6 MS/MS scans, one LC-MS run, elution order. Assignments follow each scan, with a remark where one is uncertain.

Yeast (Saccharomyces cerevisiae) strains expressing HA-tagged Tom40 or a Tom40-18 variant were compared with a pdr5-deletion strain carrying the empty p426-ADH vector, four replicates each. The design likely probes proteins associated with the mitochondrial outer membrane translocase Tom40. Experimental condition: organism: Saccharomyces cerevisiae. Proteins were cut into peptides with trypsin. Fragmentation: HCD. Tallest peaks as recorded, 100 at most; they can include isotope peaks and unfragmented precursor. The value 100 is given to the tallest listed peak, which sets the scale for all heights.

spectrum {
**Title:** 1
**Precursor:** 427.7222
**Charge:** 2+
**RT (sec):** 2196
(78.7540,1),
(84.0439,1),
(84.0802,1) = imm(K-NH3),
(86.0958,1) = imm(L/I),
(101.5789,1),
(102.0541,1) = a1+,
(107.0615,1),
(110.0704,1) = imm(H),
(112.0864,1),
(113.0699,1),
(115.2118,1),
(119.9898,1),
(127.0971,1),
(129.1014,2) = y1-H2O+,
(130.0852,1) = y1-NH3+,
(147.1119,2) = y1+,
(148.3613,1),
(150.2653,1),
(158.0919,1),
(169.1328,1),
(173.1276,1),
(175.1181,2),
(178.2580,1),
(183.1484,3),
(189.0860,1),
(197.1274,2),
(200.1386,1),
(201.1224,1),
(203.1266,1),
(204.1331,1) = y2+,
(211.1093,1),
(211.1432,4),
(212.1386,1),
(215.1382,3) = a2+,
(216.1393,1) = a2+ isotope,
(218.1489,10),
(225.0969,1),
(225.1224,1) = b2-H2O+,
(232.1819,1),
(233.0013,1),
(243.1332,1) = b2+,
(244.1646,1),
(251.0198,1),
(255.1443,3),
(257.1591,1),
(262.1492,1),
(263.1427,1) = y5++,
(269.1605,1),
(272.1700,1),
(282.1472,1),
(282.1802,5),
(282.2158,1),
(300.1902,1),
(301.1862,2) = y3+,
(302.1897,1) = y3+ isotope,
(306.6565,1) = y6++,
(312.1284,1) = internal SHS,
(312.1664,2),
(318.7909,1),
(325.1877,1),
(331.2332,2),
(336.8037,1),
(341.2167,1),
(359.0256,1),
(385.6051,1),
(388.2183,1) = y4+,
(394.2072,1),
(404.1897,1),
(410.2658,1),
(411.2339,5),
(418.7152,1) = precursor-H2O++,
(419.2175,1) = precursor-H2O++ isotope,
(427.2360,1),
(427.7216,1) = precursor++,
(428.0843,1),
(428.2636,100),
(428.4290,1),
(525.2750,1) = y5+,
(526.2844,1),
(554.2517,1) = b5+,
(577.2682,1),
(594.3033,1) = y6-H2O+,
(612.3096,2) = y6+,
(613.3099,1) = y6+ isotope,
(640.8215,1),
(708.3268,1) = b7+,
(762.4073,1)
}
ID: (ac)-SLSHSPGK
Conf.: strong, 85%
Other candidates: none of these (very weak, 15%)
Monoisotopic mass: 853.4294 Da

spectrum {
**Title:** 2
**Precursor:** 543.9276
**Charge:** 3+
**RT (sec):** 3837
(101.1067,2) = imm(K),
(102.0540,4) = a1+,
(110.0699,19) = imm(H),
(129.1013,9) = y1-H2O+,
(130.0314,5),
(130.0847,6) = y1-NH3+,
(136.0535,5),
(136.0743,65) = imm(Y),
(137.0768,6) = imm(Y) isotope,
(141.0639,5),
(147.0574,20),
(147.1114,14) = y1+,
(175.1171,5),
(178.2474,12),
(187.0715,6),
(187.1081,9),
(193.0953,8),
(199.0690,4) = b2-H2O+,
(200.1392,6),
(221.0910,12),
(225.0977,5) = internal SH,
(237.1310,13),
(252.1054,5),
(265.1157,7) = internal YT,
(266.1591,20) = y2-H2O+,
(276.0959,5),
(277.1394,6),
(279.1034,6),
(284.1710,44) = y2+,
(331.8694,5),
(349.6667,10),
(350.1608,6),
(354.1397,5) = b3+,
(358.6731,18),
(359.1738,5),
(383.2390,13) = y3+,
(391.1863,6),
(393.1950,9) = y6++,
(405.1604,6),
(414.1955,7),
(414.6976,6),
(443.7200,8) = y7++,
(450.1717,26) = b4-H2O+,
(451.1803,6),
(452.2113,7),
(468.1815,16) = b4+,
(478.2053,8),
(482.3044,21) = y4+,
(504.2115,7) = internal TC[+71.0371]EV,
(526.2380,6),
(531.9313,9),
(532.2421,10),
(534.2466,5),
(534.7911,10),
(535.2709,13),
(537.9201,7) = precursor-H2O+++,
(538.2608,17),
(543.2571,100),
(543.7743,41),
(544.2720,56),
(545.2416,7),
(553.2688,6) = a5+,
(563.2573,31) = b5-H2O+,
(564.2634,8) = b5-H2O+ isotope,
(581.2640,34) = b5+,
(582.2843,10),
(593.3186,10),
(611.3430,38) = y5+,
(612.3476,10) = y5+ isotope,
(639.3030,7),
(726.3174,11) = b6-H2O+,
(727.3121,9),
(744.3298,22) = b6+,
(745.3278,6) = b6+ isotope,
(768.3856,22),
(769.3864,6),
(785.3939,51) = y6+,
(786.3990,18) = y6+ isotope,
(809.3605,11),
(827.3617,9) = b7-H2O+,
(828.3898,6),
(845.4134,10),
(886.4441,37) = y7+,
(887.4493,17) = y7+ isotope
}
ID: ESHNLYTC[+71.0371]EVVHK
Conf.: strong, 90%

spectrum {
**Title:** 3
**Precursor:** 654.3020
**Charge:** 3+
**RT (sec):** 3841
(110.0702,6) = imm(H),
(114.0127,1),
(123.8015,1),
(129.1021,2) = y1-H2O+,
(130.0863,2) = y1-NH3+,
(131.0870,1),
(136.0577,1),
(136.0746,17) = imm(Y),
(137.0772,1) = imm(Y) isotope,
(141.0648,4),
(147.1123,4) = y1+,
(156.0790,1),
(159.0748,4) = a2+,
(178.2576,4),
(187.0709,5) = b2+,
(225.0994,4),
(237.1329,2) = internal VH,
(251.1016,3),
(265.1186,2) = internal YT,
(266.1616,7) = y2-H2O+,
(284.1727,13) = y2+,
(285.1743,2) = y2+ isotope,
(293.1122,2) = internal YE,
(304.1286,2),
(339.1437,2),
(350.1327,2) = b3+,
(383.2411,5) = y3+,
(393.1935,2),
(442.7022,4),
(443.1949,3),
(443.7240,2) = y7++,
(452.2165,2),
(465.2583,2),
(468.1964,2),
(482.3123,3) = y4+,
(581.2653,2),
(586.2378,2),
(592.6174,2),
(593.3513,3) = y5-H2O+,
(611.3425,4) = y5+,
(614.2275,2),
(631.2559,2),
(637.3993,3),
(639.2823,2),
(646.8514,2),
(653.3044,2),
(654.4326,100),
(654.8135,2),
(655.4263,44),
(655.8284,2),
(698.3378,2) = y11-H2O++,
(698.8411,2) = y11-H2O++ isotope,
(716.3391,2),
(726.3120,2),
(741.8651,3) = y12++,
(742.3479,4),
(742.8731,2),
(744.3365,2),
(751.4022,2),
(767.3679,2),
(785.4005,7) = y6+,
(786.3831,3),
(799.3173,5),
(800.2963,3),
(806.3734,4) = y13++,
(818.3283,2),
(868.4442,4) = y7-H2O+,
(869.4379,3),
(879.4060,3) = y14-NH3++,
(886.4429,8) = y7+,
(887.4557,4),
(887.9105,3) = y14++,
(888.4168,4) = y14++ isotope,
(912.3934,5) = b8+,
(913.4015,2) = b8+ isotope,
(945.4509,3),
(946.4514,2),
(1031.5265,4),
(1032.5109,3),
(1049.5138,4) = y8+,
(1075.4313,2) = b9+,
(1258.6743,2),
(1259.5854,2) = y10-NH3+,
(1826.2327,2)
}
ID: ADYES[-18.0106]HNLYTC[+71.0371]EVVHK
Conf.: very weak, 25%
Other candidates: none of these (moderate, 75%)

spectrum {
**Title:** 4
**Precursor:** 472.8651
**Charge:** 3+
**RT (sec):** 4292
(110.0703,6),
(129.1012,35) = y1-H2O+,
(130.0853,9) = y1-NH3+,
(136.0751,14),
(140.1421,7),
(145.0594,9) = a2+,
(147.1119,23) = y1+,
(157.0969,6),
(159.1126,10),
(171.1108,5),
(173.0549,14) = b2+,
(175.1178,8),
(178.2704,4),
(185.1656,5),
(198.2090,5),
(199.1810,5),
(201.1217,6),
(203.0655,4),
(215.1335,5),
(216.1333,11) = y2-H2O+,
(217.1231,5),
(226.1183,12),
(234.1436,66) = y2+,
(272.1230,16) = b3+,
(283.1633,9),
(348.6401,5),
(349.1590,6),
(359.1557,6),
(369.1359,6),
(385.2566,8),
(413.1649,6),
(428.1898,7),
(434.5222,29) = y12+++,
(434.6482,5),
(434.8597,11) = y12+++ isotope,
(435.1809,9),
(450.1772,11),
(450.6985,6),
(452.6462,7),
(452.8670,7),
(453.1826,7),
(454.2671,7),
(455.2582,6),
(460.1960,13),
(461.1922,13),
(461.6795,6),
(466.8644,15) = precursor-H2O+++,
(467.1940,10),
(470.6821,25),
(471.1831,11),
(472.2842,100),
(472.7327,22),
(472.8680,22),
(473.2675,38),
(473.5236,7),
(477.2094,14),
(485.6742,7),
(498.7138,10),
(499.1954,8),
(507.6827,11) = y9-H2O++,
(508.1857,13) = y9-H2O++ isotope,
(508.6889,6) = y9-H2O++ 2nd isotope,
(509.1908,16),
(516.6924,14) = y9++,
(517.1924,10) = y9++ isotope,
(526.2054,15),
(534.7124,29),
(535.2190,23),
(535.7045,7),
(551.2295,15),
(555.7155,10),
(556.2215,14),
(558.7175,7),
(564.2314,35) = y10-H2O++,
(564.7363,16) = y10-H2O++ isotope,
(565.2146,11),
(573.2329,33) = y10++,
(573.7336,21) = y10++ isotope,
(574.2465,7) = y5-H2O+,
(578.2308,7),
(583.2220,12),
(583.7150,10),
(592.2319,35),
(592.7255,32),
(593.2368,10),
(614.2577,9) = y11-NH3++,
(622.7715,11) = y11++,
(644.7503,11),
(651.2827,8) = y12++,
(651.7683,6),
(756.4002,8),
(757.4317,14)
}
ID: DGVLDSVTDQDSK plus a calcium ion in place of two protons (+37.947 Da), site not determined
Conf.: strong, 90%

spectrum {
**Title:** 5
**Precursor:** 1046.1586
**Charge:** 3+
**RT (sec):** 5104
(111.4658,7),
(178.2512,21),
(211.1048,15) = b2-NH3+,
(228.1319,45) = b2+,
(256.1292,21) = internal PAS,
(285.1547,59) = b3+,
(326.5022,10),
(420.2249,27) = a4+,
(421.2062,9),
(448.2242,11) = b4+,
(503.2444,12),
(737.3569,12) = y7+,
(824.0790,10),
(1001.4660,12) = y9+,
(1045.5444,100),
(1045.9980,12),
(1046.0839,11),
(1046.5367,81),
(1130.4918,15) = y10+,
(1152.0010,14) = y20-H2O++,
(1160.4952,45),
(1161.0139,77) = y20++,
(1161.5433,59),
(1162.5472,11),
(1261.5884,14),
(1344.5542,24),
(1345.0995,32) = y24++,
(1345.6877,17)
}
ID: VQGYPASIPSFN(deam)QETEEKETYAYGVGDR
Conf.: weak, 40%
Other candidates: VQGYPASIPSFNQETEEKETYAYGVGDR via the M+1 peak (weak, 40%); VQGYPASIPSFNQ(deam)ETEEKETYAYGVGDR (very weak, 10%)

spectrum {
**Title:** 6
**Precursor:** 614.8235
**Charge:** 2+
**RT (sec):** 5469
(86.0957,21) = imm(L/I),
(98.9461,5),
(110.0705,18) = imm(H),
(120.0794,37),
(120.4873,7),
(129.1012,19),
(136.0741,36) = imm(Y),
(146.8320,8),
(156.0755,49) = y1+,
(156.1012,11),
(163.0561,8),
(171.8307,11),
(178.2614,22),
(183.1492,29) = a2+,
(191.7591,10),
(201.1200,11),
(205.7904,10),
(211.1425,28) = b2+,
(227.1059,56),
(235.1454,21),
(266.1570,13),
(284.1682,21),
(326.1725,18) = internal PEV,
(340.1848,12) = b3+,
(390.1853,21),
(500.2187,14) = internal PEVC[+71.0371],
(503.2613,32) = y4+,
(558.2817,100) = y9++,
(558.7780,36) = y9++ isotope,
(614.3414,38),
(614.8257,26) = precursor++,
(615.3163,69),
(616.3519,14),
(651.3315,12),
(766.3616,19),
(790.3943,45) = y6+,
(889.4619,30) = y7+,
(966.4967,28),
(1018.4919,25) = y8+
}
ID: LPEVC[+71.0371]ILYAH
Conf.: strong, 90%